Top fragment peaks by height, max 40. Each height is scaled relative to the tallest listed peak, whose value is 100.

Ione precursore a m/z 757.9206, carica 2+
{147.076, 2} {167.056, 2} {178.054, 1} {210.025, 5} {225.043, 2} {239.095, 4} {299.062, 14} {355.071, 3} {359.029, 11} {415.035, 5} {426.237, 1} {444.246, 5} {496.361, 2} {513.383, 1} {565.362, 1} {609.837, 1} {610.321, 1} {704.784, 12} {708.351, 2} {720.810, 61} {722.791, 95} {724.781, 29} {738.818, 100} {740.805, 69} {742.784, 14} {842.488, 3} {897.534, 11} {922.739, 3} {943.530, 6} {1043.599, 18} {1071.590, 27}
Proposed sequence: RLLIW[Dioxidation]QTQPSLQ - tentative, 40%
Neutral mass: 1513.827 Da
Identified fragments: 147.076 y1 +Q | 444.246 y4 +PSL | 496.361 b4 | 842.488 b6 +W[Dioxidation]Q | 943.530 b7 +T | 1071.590 b8 +Q | 426.237 y4-H2O | 1043.599 a8

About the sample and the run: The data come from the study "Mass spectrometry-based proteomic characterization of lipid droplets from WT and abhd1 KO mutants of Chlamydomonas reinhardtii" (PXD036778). Organism of origin: Chlamydomonas reinhardtii. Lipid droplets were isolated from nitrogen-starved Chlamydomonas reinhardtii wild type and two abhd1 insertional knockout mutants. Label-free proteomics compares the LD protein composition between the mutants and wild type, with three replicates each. Recorded for this sample: material: isolated lipid droplets; treatment: nitrogen starvation; genotype: abhd1-1 knockout. Cleavage enzyme: trypsin. The measurements were made on Q Exactive HF.